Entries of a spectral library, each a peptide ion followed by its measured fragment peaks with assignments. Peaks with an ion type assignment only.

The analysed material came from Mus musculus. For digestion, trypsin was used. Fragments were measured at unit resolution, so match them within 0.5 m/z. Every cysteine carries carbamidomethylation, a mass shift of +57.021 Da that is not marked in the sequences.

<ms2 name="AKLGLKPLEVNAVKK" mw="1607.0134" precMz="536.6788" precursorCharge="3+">
<moz>147.10 183.12 200.21 242.22 275.23 295.24 313.26 499.63 513.32 530.93 559.39 563.65 648.65 658.50 705.18 787.52 997.67 998.63</moz>
<height>0.26 0.15 0.34 0.17 0.23 0.12 0.13 0.22 0.22 0.18 0.18 0.24 0.26 0.15 0.58 0.12 1.00 0.64</height>
<annotation>"y(1)" "b(2)-NH3" "b(2)" "b(5)++" "y(2)" "b(3)-H2O" "b(3)" "y(9)++" "y(14)+++" "prec-H2O+++" "y(5)" "y(10)++" "y(12)++" "y(6)" "y(13)++" "y(7)" "y(9)" "y(9) M+1"</annotation>
</ms2>
Match confidence: 99%

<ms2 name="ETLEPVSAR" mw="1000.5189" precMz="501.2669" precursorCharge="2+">
<moz>157.08 158.10 175.12 203.09 231.11 344.21 415.22 658.42 659.40 771.51</moz>
<height>0.18 0.20 0.38 0.13 0.47 0.26 0.17 1.00 0.32 0.22</height>
<annotation>"y(1)-H2O" "y(1)-NH3" "y(1)" "a(2)" "b(2)" "b(3)" "y(4)-NH3" "y(6)" "y(6) M+1" "y(7)"</annotation>
</ms2>
Match confidence: 98%

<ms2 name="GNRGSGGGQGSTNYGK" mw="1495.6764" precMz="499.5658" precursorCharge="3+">
<moz>129.09 136.11 367.16 385.12 386.14 456.37 481.21 529.32 582.50 586.33 643.33 647.33 726.47</moz>
<height>1.00 0.33 0.71 0.33 0.34 0.45 0.57 0.43 0.42 0.42 0.68 0.78 0.57</height>
<annotation>"y(1)-H2O" "immonium Y" "y(3)" "b(4)" "b(9)++" "y(9)++" "y(4)" "b(6)" "y(5)" "b(7)" "b(8)" "b(14)++" "y(7)"</annotation>
</ms2>
Match confidence: 99%

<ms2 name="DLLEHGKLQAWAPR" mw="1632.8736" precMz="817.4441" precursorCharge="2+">
<moz>175.13 201.19 229.16 255.11 272.16 343.15 582.54 647.00 728.49 841.39 842.40 969.56 1026.68 1027.64 1163.71 1164.62 1292.70 1293.64</moz>
<height>0.28 0.43 0.42 0.21 0.24 0.23 0.98 0.20 0.46 0.45 0.21 0.25 1.00 0.54 0.51 0.30 0.30 0.23</height>
<annotation>"y(1)" "a(2)" "b(2)" "y(2)-NH3" "y(2)" "y(3)" "y(10)++" "y(11)++" "y(6)" "y(7)" "y(7) M+1" "y(8)" "y(9)" "y(9) M+1" "y(10)" "y(10) M+1" "y(11)" "y(11) M+1"</annotation>
</ms2>
Match confidence: 99%